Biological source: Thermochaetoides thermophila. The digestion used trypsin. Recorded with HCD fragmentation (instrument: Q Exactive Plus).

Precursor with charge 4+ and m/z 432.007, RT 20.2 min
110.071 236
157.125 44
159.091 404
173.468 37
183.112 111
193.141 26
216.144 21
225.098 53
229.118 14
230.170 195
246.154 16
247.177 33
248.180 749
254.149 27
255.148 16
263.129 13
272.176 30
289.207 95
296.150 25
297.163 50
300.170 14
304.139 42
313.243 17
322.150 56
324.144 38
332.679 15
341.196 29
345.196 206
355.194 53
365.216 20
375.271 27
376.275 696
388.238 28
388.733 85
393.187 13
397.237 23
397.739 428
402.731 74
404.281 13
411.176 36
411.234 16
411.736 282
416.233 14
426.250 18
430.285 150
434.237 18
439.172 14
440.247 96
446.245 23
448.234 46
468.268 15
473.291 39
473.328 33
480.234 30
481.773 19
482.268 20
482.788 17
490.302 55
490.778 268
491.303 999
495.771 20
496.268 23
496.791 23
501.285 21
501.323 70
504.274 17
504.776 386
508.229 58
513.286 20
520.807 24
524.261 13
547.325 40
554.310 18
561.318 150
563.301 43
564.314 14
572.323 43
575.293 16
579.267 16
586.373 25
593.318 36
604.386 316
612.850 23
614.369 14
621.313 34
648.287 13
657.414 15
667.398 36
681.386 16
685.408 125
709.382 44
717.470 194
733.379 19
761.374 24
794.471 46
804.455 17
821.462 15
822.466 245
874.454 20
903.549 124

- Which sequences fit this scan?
  * (tmt)-LSAPSHWLLDK(tmt) (confidence 0.99)

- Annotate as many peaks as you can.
  110.071 immonium H; 159.091 immonium W; 225.098 internal-SH; 229.118 internal-LD; 230.170 tag ion; 246.154 y2^2; 272.176 internal-WL-CO; 296.150 internal-HW-CO; 300.170 internal-WL; 304.139 internal-PSH-H2O; 322.150 internal-PSH; 324.144 internal-HW; 376.275 y1; 393.187 internal-APSH; 402.731 b6-H2O^2; 411.176 internal-SHW; 411.736 b6^2; 430.285 b2; 473.291 y2-H2O; 473.328 a3; 491.303 y2; 495.771 b7-H2O^2; 496.268 b7-H2O^2+i; 501.323 b3; 504.776 b7^2; 508.229 internal-PSHW; 520.807 y6^2; 524.261 internal-SHWL; 561.318 b8^2; 586.373 y3-H2O; 604.386 y3; 612.850 y8^2; 621.313 internal-PSHWL; 657.414 a5; 667.398 b5-H2O; 685.408 b5; 717.470 y4; 794.471 a6; 804.455 b6-H2O; 822.466 b6; 903.549 y5